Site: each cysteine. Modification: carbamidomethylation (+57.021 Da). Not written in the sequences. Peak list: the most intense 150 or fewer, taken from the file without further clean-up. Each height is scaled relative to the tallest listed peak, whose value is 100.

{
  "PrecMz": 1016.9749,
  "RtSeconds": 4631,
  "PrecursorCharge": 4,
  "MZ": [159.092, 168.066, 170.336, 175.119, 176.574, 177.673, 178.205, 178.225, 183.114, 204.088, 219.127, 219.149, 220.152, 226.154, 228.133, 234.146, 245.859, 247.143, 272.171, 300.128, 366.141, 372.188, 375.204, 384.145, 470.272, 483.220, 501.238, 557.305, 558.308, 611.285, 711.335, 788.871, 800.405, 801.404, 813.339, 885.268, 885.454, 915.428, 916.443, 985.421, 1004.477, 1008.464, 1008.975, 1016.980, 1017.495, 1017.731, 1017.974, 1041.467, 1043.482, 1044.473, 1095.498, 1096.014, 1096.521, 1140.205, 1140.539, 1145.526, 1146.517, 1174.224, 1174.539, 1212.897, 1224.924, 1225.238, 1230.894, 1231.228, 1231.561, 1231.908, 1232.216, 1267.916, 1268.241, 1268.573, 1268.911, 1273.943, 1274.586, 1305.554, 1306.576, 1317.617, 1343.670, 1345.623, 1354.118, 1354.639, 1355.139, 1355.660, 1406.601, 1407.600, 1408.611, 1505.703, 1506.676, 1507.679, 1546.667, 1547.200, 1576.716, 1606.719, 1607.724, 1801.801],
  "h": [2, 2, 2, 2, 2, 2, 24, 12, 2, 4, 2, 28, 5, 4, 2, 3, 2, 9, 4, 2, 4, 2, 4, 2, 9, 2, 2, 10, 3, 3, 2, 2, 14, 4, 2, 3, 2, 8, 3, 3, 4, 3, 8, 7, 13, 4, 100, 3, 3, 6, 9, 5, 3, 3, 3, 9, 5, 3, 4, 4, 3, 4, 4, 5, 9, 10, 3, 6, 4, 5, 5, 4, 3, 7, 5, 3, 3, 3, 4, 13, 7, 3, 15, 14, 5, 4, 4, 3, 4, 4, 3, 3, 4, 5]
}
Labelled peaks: 175.119 -> y1, 272.171 -> y2, 470.272 -> y4, 557.305 -> y5, 372.188 -> y6^2, 800.405 -> y7, 915.428 -> y8, 1044.473 -> y9, 1145.526 -> y10, 1305.554 -> y11, 1406.601 -> y12, 1606.719 -> y14, 1095.498 -> y19^2, 1354.118 -> y24^2, 1140.205 -> y30^3, 1230.894 -> y33^3, 247.143 -> b2, 375.204 -> b3, 1345.623 -> y24-NH3^2, 219.149 -> a2, 226.154 -> int(PK), 228.133 -> int(VQ), 300.128 -> int(QGN), 159.092 -> imm. W, 220.152 -> a2+i, 558.308 -> y5+i, 801.404 -> y7+i, 1140.539 -> y30^3+i, 1231.228 -> y33^3+i, 1231.561 -> y33^3+2i, 1407.600 -> y12+i, 1408.611 -> y12+2i, 1607.724 -> y14+i
Candidate: FVQGNTVEVSCHPGYSLPKEQTTVTCTEN(deam)GWSPTPR
Chance of being right: 90%
Modifications: deamidation on N29; Share of listed intensity explained: 37%; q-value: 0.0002

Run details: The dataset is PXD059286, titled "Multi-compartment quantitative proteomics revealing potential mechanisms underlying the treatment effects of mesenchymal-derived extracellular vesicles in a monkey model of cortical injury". The sample comes from Macaca mulatta. The sample: material: depleted plasma; health: cortical injury of primary motor cortex; time: 14 days after injury (before second infusion). Enzymatic digestion was performed using trypsin. Acquired on Orbitrap Fusion Lumos with HCD.